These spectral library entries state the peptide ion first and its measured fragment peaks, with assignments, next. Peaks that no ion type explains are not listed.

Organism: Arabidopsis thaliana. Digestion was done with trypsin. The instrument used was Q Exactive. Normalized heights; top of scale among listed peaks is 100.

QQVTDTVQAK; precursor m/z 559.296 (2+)
147.11; I=11 <y1+>
200.14; I=9 <y2-H2O+>
218.15; I=13 <y2+>
228.13; I=8 <QV internal>
239.11; I=8 <b2-H2O+>
240.10; I=34 <b2-NH3+>
257.12; I=10 <b2+>
328.20; I=7 <a3+>
329.18; I=14 <y3-NH3+>
339.16; I=13 <b3-NH3+>
346.21; I=14 <y3+>
445.28; I=7 <y4+>
546.32; I=14 <y5+>
550.29; I=100 <precursor-H2O++>
661.35; I=32 <y6+>
762.39; I=67 <y7+>
861.47; I=36 <y8+>
882.43; I=12 <b8-H2O+>
900.43; I=21 <b8+>
Estimated probability: 0.99

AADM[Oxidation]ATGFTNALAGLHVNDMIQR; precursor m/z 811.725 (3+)
143.08; I=13 <b2+>
187.07; I=9 <AD internal>
216.10; I=9 <TN internal>
219.08; I=9 <M[Oxidation]A internal>
258.11; I=59 <b3+>
263.07; I=17 <DM[Oxidation] internal>
303.18; I=8 <y2+>
329.14; I=8 <VND internal>
334.11; I=11 <ADM[Oxidation] internal>
341.14; I=7 <b4-CH4SO+>
405.14; I=15 <b4+>
412.18; I=9 <b5-CH4SO+>
476.18; I=12 <b5+>
506.75; I=10 <y8++>
547.30; I=17 <y4+>
627.32; I=17 <y11++>
826.92; I=45 <y15++>
875.44; I=15 <y7+>
900.45; I=15 <y16++>
920.47; I=13 <y17-NH3++>
928.97; I=43 <y17++>
929.47; I=71 <y17++ M+1>
970.98; I=12 <y18-NH3++>
979.49; I=100 <y18++>
1012.50; I=32 <y8+>
1015.01; I=75 <y19++>
1182.60; I=35 <y10+>
1253.63; I=41 <y11+>
Estimated probability: 0.99

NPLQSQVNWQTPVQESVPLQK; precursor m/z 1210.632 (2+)
195.08; I=2 <b2-NH3+>
211.14; I=3 <PL internal>
212.10; I=5 <b2+>
242.15; I=2 <LQ internal>
258.14; I=2 <y2-NH3+>
275.17; I=7 <y2+>
307.17; I=7 <b3-H2O+>
308.16; I=2 <b3-NH3+>
325.19; I=14 <b3+>
339.20; I=12 <PLQ internal>
436.22; I=6 <b4-NH3+>
453.24; I=16 <b4+>
485.31; I=100 <y4+>
540.28; I=6 <b5+>
584.37; I=8 <y5+>
650.32; I=8 <b6-H2O+>
651.31; I=3 <b6-NH3+>
653.35; I=4 <PLQSQV internal>
668.34; I=12 <b6+>
671.41; I=11 <y6+>
749.39; I=6 <b7-H2O+>
750.38; I=3 <b7-NH3+>
767.39; I=28 <b7+>
800.45; I=12 <y7+>
881.45; I=8 <b8+>
928.51; I=8 <y8+>
1049.52; I=7 <b9-H2O+>
1067.51; I=10 <b9+>
1124.62; I=57 <y10+>
1178.54; I=5 <b10-NH3+>
1195.58; I=8 <b10+>
1225.68; I=31 <y11+>
1279.60; I=10 <b11-NH3+>
1296.62; I=14 <b11+>
1336.71; I=11 <y12-NH3+>
1353.73; I=12 <y12+>
1539.80; I=26 <y13+>
1653.84; I=46 <y14+>
1917.92; I=16 <b17-H2O+>
1968.01; I=31 <y17+>
Estimated probability: 0.99

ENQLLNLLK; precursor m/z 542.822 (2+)
147.11; I=26 <y1+>
199.18; I=5 <LL-CO internal>
214.15; I=6 <QL-CO internal>
216.10; I=5 <a2+>
226.08; I=45 <b2-H2O+>
227.17; I=4 <LL internal>
228.14; I=17 <LN internal>
242.15; I=5 <QL internal>
243.11; I=20 <NQ internal>
244.09; I=10 <b2+>
260.20; I=22 <y2+>
341.22; I=35 <LLN internal>
354.14; I=59 <b3-H2O+>
372.15; I=14 <b3+>
373.28; I=18 <y3+>
454.30; I=15 <LLNL internal>
467.22; I=11 <b4-H2O+>
487.32; I=64 <y4+>
600.41; I=100 <y5+>
713.49; I=77 <y6+>
824.52; I=20 <y7-NH3+>
841.55; I=27 <y7+>
Estimated probability: 0.99